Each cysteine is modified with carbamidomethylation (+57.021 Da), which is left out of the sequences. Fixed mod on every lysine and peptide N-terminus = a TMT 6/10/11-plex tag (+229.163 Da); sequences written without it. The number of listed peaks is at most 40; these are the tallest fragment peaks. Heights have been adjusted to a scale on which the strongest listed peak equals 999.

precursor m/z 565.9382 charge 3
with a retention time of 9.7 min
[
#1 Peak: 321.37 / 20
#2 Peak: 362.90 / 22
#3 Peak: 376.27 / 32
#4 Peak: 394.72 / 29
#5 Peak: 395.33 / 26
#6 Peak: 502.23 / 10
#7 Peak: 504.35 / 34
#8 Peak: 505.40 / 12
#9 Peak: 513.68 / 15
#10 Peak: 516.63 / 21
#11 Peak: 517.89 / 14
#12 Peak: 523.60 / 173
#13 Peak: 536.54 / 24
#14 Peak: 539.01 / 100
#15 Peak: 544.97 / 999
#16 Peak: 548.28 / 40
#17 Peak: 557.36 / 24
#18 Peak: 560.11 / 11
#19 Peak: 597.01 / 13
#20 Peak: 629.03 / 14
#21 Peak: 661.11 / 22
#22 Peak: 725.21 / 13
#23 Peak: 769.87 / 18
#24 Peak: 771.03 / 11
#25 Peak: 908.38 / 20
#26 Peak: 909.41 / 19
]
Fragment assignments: y1 (376.27); y2 (504.35); y4++ (394.72); b5 (908.38)
Match: QCM(+15.99)QDM(+15.99)HQK
Probability: 0.90
PTMs: oxidation on M3 and oxidation on M6
Chemical formula: C62[13C]8H116N18[15N]2O22S3
Monoisotopic mass: 1694.7944 Da
Error: -1.0 ppm
Backbone bonds with an ion: 3 of 8
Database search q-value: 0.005
Protein match: Phosducin (Pdc, Q9QW08)
Residues: 94-102
Taxon: Mus musculus
Stretches of unproven order: Q1-D5, M6-H7

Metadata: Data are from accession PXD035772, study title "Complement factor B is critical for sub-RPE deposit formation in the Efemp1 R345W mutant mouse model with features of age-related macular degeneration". The biological material was derived from Mus musculus. Protease: trypsin. The spectra come from Orbitrap Fusion Lumos, and fragmentation was by CID.